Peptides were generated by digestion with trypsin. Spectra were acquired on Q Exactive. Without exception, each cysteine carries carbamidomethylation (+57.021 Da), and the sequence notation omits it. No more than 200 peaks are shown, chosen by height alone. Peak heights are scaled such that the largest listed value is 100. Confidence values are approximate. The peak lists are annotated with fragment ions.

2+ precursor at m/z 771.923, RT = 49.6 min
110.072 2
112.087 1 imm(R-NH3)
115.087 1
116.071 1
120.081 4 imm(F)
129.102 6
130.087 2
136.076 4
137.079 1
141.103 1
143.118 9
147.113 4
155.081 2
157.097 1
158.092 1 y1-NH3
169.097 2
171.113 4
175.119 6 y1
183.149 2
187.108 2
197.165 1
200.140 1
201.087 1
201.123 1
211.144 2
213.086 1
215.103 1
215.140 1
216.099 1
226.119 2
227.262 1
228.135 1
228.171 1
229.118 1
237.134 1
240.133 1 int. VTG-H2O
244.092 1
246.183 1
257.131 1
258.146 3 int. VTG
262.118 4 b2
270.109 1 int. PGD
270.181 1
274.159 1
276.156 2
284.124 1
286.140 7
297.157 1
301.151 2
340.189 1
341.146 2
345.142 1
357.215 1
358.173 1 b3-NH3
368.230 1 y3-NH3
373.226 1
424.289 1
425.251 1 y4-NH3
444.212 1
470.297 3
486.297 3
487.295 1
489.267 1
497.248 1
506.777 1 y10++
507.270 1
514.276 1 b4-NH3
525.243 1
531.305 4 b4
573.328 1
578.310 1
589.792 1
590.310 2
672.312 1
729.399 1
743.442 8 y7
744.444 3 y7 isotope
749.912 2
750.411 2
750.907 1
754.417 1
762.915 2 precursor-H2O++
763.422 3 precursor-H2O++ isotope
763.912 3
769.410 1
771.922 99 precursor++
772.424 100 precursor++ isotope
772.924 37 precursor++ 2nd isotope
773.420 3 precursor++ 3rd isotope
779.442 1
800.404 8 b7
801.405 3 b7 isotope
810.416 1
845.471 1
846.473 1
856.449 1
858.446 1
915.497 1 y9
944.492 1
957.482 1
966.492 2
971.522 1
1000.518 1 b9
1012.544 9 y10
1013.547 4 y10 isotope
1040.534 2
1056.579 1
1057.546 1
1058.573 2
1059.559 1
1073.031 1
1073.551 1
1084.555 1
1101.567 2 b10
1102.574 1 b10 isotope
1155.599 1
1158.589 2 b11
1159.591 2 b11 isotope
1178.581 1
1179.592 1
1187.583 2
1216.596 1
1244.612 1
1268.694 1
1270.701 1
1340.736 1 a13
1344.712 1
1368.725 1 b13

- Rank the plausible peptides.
  FNLRPGDTVTGPIR - 0.99